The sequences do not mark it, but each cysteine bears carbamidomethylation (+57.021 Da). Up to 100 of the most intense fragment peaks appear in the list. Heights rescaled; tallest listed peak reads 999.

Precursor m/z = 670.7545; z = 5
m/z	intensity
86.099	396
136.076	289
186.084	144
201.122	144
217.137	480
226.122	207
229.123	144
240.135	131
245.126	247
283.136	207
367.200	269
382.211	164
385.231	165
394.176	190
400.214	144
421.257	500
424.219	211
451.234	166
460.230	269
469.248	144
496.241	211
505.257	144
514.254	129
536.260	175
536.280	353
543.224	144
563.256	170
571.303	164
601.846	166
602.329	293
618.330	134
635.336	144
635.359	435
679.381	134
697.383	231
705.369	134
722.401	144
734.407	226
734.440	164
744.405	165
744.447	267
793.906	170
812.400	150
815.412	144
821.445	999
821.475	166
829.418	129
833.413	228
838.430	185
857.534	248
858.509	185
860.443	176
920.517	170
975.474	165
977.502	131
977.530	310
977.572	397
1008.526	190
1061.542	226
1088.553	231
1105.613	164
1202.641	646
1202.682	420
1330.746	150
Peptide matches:
  MLSQPYLLDPSITLGQYVQPQGVSVVDFVR - 0.90
Modified residues: none
Error: -2.0 ppm
Share of listed intensity explained: 44%
Backbone bonds with an ion: 12 of 29
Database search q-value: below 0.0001
Protein's organism: Homo sapiens
Residues whose order the peaks leave open: M1-Q4, P5-L7, L8-D9, P10-Q19, F28-R30
Assigned peaks: 421.257 y3+; 536.280 y4+; 635.359 y5+; 734.407 y6+; 821.445 y7+; 920.517 y8+; 977.530 y9+; 1105.613 y10+; 1202.641 y11+; 460.230 b4+; 833.413 b7+; 1061.542 b9+; 618.330 y5-NH3+; 1088.553 y10-NH3+; 815.412 b7-H2O+; 217.137 a2+; 201.122 int(LS); 400.214 int(TLGQ); 86.099 imm. L/I; 136.076 imm. Y

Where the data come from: The sample was taken from Homo sapiens. Conditions of this sample: material: induced pluripotent stem cells; strain: 32R1-P32. The digesting enzyme was trypsin. Note that the instrument was TripleTOF 5600.